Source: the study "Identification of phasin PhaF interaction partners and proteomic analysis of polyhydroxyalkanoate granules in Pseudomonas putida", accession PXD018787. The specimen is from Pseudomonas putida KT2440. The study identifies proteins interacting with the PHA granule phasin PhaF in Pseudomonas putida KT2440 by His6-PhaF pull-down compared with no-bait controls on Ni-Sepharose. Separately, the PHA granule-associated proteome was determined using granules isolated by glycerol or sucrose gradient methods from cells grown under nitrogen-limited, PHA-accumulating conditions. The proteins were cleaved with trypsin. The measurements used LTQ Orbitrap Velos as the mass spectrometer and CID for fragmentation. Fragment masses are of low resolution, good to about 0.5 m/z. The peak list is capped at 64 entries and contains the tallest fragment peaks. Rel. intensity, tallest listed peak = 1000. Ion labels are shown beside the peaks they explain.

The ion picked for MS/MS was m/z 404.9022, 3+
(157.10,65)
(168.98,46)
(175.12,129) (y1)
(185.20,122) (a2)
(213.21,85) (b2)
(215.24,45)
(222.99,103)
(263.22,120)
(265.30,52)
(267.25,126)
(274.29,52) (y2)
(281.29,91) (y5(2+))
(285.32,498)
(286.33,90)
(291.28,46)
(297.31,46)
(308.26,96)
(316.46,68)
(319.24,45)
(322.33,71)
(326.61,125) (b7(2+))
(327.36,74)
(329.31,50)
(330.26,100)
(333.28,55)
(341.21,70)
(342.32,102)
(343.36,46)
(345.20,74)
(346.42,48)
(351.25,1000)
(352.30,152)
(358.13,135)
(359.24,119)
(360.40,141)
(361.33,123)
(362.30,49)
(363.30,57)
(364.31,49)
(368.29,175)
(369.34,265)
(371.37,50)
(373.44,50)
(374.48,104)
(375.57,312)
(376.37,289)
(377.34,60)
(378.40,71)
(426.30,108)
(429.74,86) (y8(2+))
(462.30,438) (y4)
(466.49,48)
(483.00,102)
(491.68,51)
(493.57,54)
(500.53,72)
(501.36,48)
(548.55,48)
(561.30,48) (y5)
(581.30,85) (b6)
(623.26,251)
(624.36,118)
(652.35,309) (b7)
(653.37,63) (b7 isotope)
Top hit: VLAAPEAVSTVR
Match confidence: 0.99
Modified residues: none
Formula: C53H93N15O17
Theoretical neutral mass: 1211.6874 Da
Precursor error: -2.2 ppm
Intensity explained: 21%
Bonds covered: 7 of 11
Taxon: Pseudomonas putida
Order not shown by the fragments: V1-L2, P5-E6, S9-T10